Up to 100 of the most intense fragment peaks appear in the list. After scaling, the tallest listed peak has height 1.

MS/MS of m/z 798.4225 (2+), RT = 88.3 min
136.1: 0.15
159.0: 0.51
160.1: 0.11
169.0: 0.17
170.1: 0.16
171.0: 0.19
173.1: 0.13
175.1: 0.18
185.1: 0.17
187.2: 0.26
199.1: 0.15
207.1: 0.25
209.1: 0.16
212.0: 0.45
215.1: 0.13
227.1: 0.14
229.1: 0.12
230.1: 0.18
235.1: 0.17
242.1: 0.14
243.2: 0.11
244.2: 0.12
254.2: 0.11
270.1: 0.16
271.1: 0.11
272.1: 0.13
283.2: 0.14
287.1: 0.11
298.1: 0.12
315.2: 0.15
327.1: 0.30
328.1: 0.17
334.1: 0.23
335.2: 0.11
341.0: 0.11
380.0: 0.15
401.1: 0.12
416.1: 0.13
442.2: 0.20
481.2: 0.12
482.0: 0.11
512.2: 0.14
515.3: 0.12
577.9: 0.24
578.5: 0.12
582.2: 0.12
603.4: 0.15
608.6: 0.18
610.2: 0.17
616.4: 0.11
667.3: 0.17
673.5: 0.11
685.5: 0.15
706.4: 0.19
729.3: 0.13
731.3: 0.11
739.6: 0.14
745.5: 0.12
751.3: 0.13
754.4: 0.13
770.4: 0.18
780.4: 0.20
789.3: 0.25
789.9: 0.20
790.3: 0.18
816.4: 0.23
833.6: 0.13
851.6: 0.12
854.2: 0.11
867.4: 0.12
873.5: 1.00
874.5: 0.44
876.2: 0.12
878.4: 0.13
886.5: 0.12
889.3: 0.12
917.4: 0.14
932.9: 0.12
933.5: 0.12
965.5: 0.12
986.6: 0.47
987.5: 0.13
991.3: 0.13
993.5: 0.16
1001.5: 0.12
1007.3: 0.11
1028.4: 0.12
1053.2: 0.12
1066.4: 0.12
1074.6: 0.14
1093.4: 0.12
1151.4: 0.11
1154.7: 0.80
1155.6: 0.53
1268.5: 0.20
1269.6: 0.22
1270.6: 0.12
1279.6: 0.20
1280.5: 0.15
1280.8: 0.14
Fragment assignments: y1 175.1, y4 515.3, y5 616.4, y6 729.3, y7 816.4, y8 873.5, y9 986.6, y11 1154.7, y11^2 577.9, b3 328.1, b4 442.2, b6 610.2, b8 780.4, b9 867.4, a6 582.2, precursor-H2O^2 789.3, y8 iso1 874.5, y9 iso1 987.5, y11 iso1 1155.6
Call: DDPNPAIGSITQLVR
How sure: very high, 99%
Modified residues: none
Formula: C68H114N20O24
Theoretical neutral mass: 1594.8315 Da
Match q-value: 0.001
Measured neutral mass: 1594.830 Da
Order not fixed by the main ion series: D1-P3, P5-A6, Q12-V14

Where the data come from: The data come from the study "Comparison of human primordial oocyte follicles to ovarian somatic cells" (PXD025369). The analysed material came from Homo sapiens. Conditions of this sample: clinical group: ovarian surgery patients. Protease: trypsin. Instrument used: Orbitrap Eclipse. Fragmentation used: HCD. Fragment masses are of low resolution, good to about 0.5 m/z.